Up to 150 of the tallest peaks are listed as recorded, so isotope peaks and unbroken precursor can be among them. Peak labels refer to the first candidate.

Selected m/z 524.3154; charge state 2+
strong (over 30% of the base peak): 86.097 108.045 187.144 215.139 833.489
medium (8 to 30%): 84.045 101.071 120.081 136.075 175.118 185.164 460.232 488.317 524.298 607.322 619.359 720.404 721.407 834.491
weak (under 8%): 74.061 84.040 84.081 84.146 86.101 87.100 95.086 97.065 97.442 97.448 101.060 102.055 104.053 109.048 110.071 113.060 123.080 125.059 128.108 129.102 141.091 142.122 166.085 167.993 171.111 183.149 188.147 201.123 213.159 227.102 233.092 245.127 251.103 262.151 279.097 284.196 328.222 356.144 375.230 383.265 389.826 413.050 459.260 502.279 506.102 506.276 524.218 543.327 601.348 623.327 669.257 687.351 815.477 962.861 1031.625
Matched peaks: a2 at 187.144, immonium L/I at 86.097, y7 at 833.489, b2 at 215.139, y6 at 720.404, y5 at 619.359, y7 isotope at 834.491, y1 at 175.118, y6 isotope at 721.407, y4 at 488.317, y3 at 375.230, internal LS at 201.123, a1 at 74.061, a2 isotope at 188.147, y7-18 at 815.477, immonium M at 104.053, y2 at 262.151, internal ILTM at 459.260, y5-18 at 601.348, b3 at 328.222, immonium L/I isotope at 87.100
Candidate peptides:
1) TILTMLLSR (secure)
Modified residues: none; Formula: C46H86N12O13S; Theoretical neutral mass: 1046.6158 Da; Precursor mass error: +0.4 ppm; Share of listed intensity explained: 60%; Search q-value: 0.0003; Organism: Mus musculus; Precursor neutral mass: 1046.616 Da

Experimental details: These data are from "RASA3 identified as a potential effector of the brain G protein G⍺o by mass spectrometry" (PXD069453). The sample derives from Mus musculus. Sample conditions: material: whole brain lysate immunoprecipitate; treatment: anti-Gαo IP, GDP; dose: 100 µM nucleotide; extract: gel plug in-gel tryptic digest. The sample was digested using trypsin. How were the spectra acquired? On Q Exactive Plus, using HCD.